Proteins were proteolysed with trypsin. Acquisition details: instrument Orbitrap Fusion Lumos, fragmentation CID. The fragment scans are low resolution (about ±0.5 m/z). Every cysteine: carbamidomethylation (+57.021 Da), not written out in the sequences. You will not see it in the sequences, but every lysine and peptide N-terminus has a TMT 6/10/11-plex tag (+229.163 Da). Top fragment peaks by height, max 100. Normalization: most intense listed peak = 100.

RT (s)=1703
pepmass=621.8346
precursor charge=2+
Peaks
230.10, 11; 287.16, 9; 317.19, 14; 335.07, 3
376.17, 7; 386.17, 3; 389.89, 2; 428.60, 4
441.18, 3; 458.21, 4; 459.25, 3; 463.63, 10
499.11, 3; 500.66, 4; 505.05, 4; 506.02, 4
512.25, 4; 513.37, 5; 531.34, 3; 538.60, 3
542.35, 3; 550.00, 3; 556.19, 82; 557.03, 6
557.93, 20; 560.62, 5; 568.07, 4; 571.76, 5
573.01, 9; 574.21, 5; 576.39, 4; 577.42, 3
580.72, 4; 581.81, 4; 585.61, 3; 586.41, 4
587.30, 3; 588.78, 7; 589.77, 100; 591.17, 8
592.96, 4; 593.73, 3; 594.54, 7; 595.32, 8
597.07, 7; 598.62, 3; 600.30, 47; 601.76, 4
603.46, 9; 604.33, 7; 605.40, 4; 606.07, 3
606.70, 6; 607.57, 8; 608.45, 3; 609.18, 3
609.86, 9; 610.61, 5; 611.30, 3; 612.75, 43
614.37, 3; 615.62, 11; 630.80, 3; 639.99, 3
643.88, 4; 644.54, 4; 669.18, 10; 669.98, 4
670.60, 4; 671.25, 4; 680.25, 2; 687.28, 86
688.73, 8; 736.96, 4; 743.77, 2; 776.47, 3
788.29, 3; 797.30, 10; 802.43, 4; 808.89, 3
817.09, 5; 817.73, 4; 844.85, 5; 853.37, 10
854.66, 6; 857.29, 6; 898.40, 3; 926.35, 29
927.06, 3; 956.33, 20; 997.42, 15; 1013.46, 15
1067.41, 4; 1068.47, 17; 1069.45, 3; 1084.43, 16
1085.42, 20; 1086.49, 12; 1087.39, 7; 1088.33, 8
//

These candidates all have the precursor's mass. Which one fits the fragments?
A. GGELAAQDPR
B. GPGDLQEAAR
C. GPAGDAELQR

Answer: B, GPGDLQEAAR. Match counts for b and y ions: 5 for A, 13 for B and 5 for C.

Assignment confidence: 99%
Ion assignments:
ion	m/z
y6	687.28
b4	556.19
parent-H2O²⁺	612.75
b7	926.35
y9	956.33
b9	1068.47
b8	997.42
y3	317.19
b6	797.30
b5 or y6-H2O	669.18
b1	287.16
b4+i	557.03
b3	441.18
b9+i	1069.45